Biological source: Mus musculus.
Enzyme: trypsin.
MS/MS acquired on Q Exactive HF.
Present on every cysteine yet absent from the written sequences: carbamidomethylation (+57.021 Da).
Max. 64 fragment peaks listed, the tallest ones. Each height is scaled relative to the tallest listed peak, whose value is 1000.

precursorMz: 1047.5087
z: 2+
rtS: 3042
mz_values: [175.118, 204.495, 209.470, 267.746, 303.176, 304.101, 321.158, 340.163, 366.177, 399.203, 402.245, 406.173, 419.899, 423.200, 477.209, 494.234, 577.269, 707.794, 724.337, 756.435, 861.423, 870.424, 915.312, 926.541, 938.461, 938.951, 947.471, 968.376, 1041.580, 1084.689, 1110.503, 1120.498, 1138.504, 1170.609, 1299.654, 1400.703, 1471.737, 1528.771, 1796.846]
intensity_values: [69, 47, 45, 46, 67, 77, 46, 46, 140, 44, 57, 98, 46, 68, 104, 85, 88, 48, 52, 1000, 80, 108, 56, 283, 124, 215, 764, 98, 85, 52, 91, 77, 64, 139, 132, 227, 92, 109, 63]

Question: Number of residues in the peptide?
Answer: It contains 20 residues.

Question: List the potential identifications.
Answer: EAPGPNGATEEDGIPSK(ac)VQR
Certainty: very strong, 99%

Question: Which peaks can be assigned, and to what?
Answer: 756.435: y6 | 947.471: y18++ | 926.541: y8 | 1400.703: y12 | 938.951: y18-NH3++ | 366.177: PGPN internal | 1170.609: y10 | 1299.654: y11 | 938.461: y18-H2O++ | 1528.771: y14 | 870.424: y16++ | 1471.737: y13 | 1041.580: y9 | 494.234: PGPNGA internal | 861.423: y16-H2O++ | 175.118: y1 | 423.200: PGPNG internal | 303.176: y2 | 402.245: y3 | 340.163: PNGA internal

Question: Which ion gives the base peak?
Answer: m/z 756.435 is due to y6, that is, the last 6 residues (PSKVQR), charge 1+.

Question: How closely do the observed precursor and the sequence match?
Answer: Theory gives m/z 1047.5085; the error is then +0.2 ppm.

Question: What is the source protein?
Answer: Choline-phosphate cytidylyltransferase A (Pcyt1a, P49586), residues 17 to 36.

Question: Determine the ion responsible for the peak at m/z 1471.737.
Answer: The peak at m/z 1471.737 is y13: the last 13 residues (ATEEDGIPSKVQR), charge 1+.